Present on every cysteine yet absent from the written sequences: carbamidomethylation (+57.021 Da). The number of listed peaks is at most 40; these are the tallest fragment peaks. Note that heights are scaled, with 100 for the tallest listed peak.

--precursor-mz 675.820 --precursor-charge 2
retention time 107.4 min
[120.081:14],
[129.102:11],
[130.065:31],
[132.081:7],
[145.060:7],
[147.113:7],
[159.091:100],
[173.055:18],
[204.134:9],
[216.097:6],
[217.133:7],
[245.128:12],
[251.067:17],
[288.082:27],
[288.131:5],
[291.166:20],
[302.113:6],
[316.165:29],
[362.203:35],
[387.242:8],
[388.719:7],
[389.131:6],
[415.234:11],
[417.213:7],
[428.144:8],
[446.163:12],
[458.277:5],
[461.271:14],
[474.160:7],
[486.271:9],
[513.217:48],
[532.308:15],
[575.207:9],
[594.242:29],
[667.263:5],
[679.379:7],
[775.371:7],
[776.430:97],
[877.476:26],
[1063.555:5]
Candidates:
* DGDWTPFAVASGK (0.99)
PTMs: none
Formula: C61H87N15O20
Bonds covered: 11 of 12
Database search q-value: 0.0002
Precursor neutral mass: 1349.625 Da
Stretches of unproven order: D1-G2
Ions assigned:
- 147.113: y1
- 204.134: y2
- 291.166: y3
- 362.203: y4
- 461.271: y5
- 532.308: y6
- 679.379: y7
- 776.430: y8
- 388.719: y8 2+
- 877.476: y9
- 1063.555: y10
- 173.055: b2
- 288.082: b3
- 474.160: b4
- 575.207: b5
- 129.102: y1-H2O
- 145.060: a2
- 446.163: a4
- 216.097: int ASG
- 217.133: int PF-CO
- 245.128: int PF
- 302.113: int DW
- 316.165: int PFA
- 415.234: int PFAV
- 417.213: int TPFA
- 486.271: int PFAVA
- 120.081: imm. F
- 159.091: imm. W

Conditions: Biological source: Chlorella vulgaris. Peptides were generated by digestion with trypsin. MS/MS on Q Exactive, fragmentation by HCD.